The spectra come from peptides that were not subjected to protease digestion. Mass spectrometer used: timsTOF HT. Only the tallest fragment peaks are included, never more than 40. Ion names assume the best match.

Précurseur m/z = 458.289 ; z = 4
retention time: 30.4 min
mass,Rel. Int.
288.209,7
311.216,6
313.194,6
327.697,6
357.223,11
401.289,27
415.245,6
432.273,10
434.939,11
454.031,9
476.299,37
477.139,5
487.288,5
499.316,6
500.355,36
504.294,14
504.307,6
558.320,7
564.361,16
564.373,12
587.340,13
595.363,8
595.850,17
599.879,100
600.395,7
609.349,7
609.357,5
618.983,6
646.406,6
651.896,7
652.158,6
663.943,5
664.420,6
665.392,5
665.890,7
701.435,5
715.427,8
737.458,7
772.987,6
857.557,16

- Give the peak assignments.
  401.289 = y3, 500.355 = y4, 857.557 = y7, 564.361 = y9^2, 599.879 = y10^2, 737.458 = y12^2, 357.223 = b3, 504.294 = b4, 487.288 = b8^2, 609.349 = b10^2, 665.890 = b11^2, 715.427 = b12^2, 476.299 = a4, 454.031 = precursor-NH3^4

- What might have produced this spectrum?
  1) RVTFKANRPFLVLIR | confident, 99%

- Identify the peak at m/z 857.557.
  Peak at m/z 857.557, assigned y7: the last 7 residues (PFLVLIR), charge 1+.

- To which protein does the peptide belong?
  Antithrombin-III (Serpinc1, P32261), residues 432 to 446.

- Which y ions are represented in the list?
  y3, y4, y7, y9, y10 and y12.